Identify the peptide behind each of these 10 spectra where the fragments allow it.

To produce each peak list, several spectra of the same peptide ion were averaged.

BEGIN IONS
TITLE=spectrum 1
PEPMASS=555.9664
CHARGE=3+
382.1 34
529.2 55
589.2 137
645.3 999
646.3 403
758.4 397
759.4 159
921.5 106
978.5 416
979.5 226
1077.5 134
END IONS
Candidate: AAAFEVVGYLVEELR
Confidence: 90%
Modifications: none
Matched intensity: 99%
Fragment ions: 529.2 -> y4-NH3, 589.2 -> b6, 645.3 -> y5, 646.3 -> y5 isotope, 758.4 -> y6, 759.4 -> y6 isotope, 921.5 -> y7, 978.5 -> y8, 979.5 -> y8 isotope, 1077.5 -> y9

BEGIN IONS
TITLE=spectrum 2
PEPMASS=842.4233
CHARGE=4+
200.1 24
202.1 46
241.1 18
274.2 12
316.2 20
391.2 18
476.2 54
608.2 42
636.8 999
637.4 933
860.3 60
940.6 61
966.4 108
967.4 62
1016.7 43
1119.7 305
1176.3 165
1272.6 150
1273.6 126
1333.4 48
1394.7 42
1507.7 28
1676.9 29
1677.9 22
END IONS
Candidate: DGFVGLLSNLIGETAHLQNDPPTYRPQEER
Confidence: 60%
Also possible: anything else (confidence 40%)
Fragment ions: 476.2 -> b5, 636.8 -> y10 2+, 940.6 -> y15 2+, 1119.7 -> y19 2+, 1176.3 -> y20 2+, 1272.6 -> y10, 1273.6 -> y10 isotope, 1333.4 -> y23 2+, 1394.7 -> b26-H2O 2+

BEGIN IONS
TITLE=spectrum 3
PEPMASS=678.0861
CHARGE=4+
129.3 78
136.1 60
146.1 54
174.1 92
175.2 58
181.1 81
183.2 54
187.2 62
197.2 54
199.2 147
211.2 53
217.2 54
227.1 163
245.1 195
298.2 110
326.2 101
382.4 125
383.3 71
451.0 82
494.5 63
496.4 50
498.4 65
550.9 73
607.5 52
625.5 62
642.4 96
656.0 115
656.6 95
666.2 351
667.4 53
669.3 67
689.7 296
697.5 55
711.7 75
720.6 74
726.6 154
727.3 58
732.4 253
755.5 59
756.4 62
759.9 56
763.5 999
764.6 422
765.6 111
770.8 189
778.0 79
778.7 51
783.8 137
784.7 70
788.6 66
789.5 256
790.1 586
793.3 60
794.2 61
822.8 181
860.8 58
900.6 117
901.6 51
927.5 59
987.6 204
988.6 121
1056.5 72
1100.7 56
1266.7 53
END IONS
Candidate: EDVGDQAANRVDEPLISHPGLASYR
Confidence: 99%
Modifications: none
Matched intensity: 59%
Fragment ions: 136.1 -> immonium Y, 217.2 -> a2, 227.1 -> b2-H2O, 245.1 -> b2, 326.2 -> b3-H2O, 382.4 -> y7 2+, 451.0 -> y8 2+ or b9 2+, 494.5 -> y9 2+, 496.4 -> y4, 550.9 -> y10 2+, 607.5 -> y11 2+, 642.4 -> y17 3+, 656.0 -> y12 2+, 689.7 -> y19 3+, 720.6 -> y13 2+, 732.4 -> y20 3+, 763.5 -> y7, 764.6 -> y7 isotope, 770.8 -> y21 3+, 778.0 -> y14 2+, 783.8 -> y22-H2O 3+ or y22-NH3 3+, 789.5 -> y22 3+, 822.8 -> y23 3+, 900.6 -> y8, 901.6 -> y8 isotope, 987.6 -> y9, 988.6 -> y9 isotope, 1056.5 -> b10, 1100.7 -> y10

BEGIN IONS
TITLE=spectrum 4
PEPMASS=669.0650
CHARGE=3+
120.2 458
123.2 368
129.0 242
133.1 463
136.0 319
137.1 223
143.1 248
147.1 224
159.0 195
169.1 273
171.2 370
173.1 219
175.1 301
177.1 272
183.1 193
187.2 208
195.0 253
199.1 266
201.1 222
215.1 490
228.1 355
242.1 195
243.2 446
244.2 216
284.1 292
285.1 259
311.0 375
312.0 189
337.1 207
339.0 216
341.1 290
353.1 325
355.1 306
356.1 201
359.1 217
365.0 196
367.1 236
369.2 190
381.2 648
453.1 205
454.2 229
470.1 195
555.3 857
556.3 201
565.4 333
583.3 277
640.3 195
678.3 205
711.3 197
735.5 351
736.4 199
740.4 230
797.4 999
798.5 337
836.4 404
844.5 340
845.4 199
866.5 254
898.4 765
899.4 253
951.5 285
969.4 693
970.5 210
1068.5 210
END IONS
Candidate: EIINLGLLAVATGANPVALR
Confidence: 99%
Modifications: none
Matched intensity: 37%
Fragment ions: 175.1 -> y1, 215.1 -> a2, 243.2 -> b2, 359.1 -> y3, 470.1 -> b4, 555.3 -> y5, 556.3 -> y5 isotope, 583.3 -> b5, 640.3 -> b6, 740.4 -> y7, 797.4 -> y8, 798.5 -> y8 isotope, 866.5 -> b8, 898.4 -> y9, 899.4 -> y9 isotope, 951.5 -> y10-H2O, 969.4 -> y10, 970.5 -> y10 isotope, 1068.5 -> y11

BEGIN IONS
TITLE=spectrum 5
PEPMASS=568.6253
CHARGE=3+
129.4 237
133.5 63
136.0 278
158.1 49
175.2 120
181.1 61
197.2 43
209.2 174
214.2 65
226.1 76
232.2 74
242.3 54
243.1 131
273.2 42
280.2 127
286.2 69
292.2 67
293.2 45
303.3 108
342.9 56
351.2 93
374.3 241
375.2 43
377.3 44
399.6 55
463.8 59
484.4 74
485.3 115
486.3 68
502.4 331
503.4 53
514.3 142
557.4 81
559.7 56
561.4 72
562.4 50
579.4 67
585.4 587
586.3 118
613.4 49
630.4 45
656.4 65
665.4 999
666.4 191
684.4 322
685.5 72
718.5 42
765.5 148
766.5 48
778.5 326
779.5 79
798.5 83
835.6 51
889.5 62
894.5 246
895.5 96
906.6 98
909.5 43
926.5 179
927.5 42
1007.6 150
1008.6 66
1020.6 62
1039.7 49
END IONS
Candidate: AHAAYAVNQLYQAAGR
Confidence: 99%
Modifications: none
Matched intensity: 68%
Fragment ions: 175.2 -> y1, 181.1 -> a2, 209.2 -> b2, 214.2 -> y2-H2O, 232.2 -> y2, 280.2 -> b3, 286.2 -> y3-NH3, 303.3 -> y3, 342.9 -> b7 2+, 351.2 -> b4, 374.3 -> y4, 375.2 -> y4 isotope, 463.8 -> b9 2+, 484.4 -> y5-H2O, 485.3 -> y5-NH3, 502.4 -> y5, 503.4 -> y5 isotope, 514.3 -> b5, 557.4 -> a6, 585.4 -> b6, 586.3 -> b6 isotope, 665.4 -> y6, 684.4 -> b7, 685.5 -> b7 isotope, 765.5 -> b15 2+, 778.5 -> y7, 779.5 -> y7 isotope, 798.5 -> b8, 889.5 -> y8-NH3, 906.6 -> y8, 909.5 -> b9-NH3, 926.5 -> b9, 927.5 -> b9 isotope, 1020.6 -> y9, 1039.7 -> b10

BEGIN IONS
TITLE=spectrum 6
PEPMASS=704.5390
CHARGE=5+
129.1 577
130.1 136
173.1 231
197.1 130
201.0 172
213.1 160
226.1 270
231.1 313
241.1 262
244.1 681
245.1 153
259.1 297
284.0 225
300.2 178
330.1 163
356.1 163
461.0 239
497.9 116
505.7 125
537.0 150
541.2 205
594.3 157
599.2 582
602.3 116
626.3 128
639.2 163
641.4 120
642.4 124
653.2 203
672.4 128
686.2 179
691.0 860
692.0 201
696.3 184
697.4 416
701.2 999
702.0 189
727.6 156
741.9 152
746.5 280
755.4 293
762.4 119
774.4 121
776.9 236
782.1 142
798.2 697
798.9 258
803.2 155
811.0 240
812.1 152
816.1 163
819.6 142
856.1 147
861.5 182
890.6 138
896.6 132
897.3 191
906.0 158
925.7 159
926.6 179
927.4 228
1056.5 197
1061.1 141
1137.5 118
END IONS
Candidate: EEAPADKEDEPKAEEAAAQEPVKEEAKPEEPK
Confidence: 99%
Modifications: none
Matched intensity: 50%
Fragment ions: 129.1 -> y1-H2O, 226.1 -> y2-H2O, 231.1 -> a2, 241.1 -> b2-H2O, 244.1 -> y2, 259.1 -> b2, 300.2 -> y5 2+, 330.1 -> b3, 599.2 -> y5, 642.4 -> y11 2+, 691.0 -> y12 2+, 701.2 -> prec-H2O 5+, 755.4 -> y13 2+, 798.2 -> y7, 819.6 -> y14 2+, 861.5 -> b16-H2O 2+, 890.6 -> y16 2+, 906.0 -> b17 2+, 927.4 -> y8, 1056.5 -> y9, 1061.1 -> b20-H2O 2+

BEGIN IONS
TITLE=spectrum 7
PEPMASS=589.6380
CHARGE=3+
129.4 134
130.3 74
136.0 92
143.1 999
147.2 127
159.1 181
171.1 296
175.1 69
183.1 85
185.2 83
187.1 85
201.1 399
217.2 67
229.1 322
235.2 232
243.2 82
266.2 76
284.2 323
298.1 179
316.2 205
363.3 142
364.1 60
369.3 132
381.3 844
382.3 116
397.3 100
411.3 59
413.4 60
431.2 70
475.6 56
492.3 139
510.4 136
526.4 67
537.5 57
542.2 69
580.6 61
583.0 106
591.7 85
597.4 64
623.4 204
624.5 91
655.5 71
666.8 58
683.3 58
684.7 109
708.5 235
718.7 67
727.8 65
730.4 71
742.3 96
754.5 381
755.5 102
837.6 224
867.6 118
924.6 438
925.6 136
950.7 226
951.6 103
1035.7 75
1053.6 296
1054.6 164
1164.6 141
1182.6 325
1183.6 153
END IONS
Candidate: AVLDSVEEGLMLEPHK
Confidence: 99%
Modifications: none
Matched intensity: 57%
Fragment ions: 143.1 -> a2, 147.2 -> y1, 171.1 -> b2, 284.2 -> y2, 363.3 -> y3-H2O, 381.3 -> y3, 382.3 -> y3 isotope, 413.4 -> b8-H2O 2+, 492.3 -> y4-H2O, 510.4 -> y4, 583.0 -> y10-H2O 2+, 591.7 -> y10 2+, 623.4 -> y5, 624.5 -> y5 isotope, 742.3 -> y13 2+ or b14 2+, 754.5 -> y6, 755.5 -> y6 isotope, 867.6 -> y7, 924.6 -> y8, 925.6 -> y8 isotope, 1053.6 -> y9, 1054.6 -> y9 isotope, 1164.6 -> y10-H2O, 1182.6 -> y10, 1183.6 -> y10 isotope

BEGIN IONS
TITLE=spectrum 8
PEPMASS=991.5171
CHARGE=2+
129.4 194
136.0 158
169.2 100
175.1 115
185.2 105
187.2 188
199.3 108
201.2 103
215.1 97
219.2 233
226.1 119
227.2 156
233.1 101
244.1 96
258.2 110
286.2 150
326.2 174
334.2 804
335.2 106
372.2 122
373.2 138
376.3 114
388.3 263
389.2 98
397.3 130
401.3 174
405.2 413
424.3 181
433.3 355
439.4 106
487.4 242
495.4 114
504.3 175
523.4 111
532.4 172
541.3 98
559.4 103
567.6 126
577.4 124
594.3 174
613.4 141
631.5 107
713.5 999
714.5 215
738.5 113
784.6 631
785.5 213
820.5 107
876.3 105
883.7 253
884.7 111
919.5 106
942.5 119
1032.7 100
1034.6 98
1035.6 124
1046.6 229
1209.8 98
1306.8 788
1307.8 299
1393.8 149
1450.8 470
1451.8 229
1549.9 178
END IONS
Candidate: FADVVGSPYYVAPEVLQK
Confidence: 99%
Modifications: none
Matched intensity: 61%
Fragment ions: 201.2 -> b2-H2O, 219.2 -> b2, 258.2 -> y2-NH3, 334.2 -> b3, 388.3 -> y3, 389.2 -> y3 isotope, 405.2 -> a4, 433.3 -> b4, 487.4 -> y4, 504.3 -> a5, 532.4 -> b5, 713.5 -> y6, 714.5 -> y6 isotope, 784.6 -> y7, 785.5 -> y7 isotope, 883.7 -> y8, 884.7 -> y8 isotope, 1046.6 -> y9, 1209.8 -> y10, 1306.8 -> y11, 1307.8 -> y11 isotope, 1393.8 -> y12, 1450.8 -> y13, 1451.8 -> y13 isotope, 1549.9 -> y14

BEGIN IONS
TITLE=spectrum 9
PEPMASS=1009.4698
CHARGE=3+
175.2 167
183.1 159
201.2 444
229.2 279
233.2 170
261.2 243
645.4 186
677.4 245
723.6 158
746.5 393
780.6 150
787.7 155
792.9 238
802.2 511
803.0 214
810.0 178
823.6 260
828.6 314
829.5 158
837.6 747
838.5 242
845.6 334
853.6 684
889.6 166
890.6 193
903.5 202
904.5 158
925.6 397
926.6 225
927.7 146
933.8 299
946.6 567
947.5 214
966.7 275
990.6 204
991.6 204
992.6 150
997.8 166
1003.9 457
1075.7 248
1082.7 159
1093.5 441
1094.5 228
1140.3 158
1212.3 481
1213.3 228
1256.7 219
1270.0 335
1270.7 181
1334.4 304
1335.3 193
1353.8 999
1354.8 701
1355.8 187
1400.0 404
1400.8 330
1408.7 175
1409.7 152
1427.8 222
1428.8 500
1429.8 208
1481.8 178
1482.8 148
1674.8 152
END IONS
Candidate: EVMEDGSELRFDHGAPYFTVTNGEVAR
Confidence: 99%
Modifications: none
Matched intensity: 63%
Fragment ions: 175.2 -> y1, 201.2 -> a2, 229.2 -> b2, 645.4 -> y6, 677.4 -> y12 2+, 746.5 -> y7, 792.9 -> b14-H2O 2+, 802.2 -> b14 2+, 810.0 -> y15 2+, 828.6 -> b15-H2O 2+, 837.6 -> b15 2+, 845.6 -> y8, 933.8 -> y25 3+, 946.6 -> y9, 947.5 -> y9 isotope, 966.7 -> y26 3+, 990.6 -> b9, 1003.9 -> prec-H2O 3+, 1075.7 -> y19 2+, 1082.7 -> b19-H2O 2+, 1093.5 -> y10, 1094.5 -> y10 isotope, 1140.3 -> y20 2+, 1212.3 -> y22 2+, 1256.7 -> y11, 1270.0 -> y23 2+, 1334.4 -> y24 2+, 1353.8 -> y12, 1354.8 -> y12 isotope, 1400.0 -> y25 2+, 1408.7 -> b12, 1409.7 -> b12 isotope, 1481.8 -> y14, 1482.8 -> y14 isotope

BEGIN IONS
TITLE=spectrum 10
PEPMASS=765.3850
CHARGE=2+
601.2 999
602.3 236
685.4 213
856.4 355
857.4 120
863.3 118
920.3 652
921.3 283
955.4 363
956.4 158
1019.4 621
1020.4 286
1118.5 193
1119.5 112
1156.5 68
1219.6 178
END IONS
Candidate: AAPATVVGM(ox)DPTVER
Confidence: 90%
Modifications: oxidation on M9
Matched intensity: 79%
Fragment ions: 601.2 -> y5, 602.3 -> y5 isotope, 685.4 -> y13-H2O 2+, 863.3 -> y7, 920.3 -> y8, 921.3 -> y8 isotope, 1019.4 -> y9, 1020.4 -> y9 isotope, 1118.5 -> y10, 1119.5 -> y10 isotope, 1219.6 -> y11

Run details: The biological source of the sample is Zea mays. Fragmentation | HCD. MS2 resolution: low (0.5 m/z tolerance).